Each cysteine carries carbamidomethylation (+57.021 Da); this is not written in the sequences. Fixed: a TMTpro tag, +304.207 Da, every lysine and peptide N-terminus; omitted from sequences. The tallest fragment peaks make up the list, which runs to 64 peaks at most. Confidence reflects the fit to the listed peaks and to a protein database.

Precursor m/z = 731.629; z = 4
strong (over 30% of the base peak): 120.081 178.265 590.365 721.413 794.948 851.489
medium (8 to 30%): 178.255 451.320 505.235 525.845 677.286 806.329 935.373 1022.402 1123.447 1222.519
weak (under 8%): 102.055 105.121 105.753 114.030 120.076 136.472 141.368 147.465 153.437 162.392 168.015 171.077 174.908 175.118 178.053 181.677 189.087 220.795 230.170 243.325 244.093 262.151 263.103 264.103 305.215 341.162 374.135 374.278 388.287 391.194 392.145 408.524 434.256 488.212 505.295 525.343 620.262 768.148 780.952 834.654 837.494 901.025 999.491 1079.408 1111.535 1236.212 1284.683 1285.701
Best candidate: EALKEFDFLVTSEEGDNESR (99%)
Mods: only the fixed ones
Calculated monoisotopic mass: 2922.4744 Da
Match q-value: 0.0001
Neutral mass: 2922.487 Da
Marked peaks: b(7)^2+ (721.413), b(8)^2+ (794.948), b(9)^2+ (851.489), immonium F (120.081), b(5)^2+ (590.365), b(4)^2+ (525.845), y(6) (677.286), y(7) (806.329), y(9) (1022.402), y(10) (1123.447), y(4) (505.235), y(8) (935.373), y(11) (1222.519), y(2) (262.151), b(10)^2+ (901.025), FD internal (263.103), b(2) (505.295), immonium E (102.055), y(5) (620.262), y(1) (175.118), y(3) (391.194), EFD internal (392.145), EFD-18 internal (374.135), b(1) (434.256), y(4)-17 (488.212), tag ion (305.215), TS-18 internal (171.077), NE internal (244.093), TS internal (189.087)

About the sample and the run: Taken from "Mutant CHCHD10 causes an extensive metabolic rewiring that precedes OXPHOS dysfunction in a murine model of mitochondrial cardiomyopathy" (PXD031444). Biological source: Mus musculus. enzyme=trypsin. These are HCD spectra acquired on Orbitrap Fusion Lumos.